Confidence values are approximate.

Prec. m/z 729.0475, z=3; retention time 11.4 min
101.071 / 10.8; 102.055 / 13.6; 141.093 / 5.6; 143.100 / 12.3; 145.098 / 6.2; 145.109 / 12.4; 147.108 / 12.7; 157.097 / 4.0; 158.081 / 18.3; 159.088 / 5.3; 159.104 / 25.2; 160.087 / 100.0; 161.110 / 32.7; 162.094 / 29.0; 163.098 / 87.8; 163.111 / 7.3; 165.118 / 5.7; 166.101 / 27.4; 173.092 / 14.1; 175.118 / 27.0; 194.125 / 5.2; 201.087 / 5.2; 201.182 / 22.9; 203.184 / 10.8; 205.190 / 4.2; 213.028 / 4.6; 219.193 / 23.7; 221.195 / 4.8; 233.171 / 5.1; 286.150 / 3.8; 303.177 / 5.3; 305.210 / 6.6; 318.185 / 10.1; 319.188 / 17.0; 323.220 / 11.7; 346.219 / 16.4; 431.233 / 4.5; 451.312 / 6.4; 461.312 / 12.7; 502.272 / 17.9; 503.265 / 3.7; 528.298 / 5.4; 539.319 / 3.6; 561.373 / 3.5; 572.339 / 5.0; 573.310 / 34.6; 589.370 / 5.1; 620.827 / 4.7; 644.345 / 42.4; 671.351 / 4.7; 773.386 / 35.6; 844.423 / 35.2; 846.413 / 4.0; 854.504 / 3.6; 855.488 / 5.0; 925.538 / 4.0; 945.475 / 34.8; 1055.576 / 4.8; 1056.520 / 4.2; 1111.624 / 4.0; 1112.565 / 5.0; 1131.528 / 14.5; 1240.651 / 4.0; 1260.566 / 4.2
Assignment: (itraq8)-RQPPAAEGQ(deam)TAEAAAQQR, 95%
Chemical formula: C83[13C]7H149N30[15N]O32 | Calculated monoisotopic mass: 2184.1190 Da | Precursor error: +0.8 ppm | Share of listed intensity explained: 37% | Bonds covered: 15 of 17 | From protein: Spectrin beta chain (A0A3Q1EEU2) | Organism: Acanthochromis polyacanthus | Order not fixed by the main ion series: P3-A5
Annotation:
101.071  immonium Q
102.055  immonium E
175.118  y_1
286.150  y_2-NH3
303.177  y_2
305.210  whole tag
431.233  y_3
461.312  b_1
502.272  y_4
561.373  a_2
572.339  b_2-NH3
573.310  y_5
589.370  b_2
620.827  b_9(2+)
644.345  y_6
671.351  b_10(2+)
773.386  y_7
844.423  y_8
854.504  b_5
925.538  b_6
945.475  y_9
1111.624  b_8
1131.528  y_11
1240.651  b_9
1260.566  y_12

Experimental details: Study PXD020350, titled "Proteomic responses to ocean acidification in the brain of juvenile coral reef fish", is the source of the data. The specimen is from Acanthochromis polyacanthus. Recorded for this sample: material: whole brain; time: juvenile, 5 weeks old; extract: protein, tryptic peptides, SCX fractionated; mixed channels: control and elevated CO2 (short-term, long-term, inter-generational) for sensitive and tolerant parental phenotypes. Digested with trypsin. The mass spectrometer was Q Exactive HF.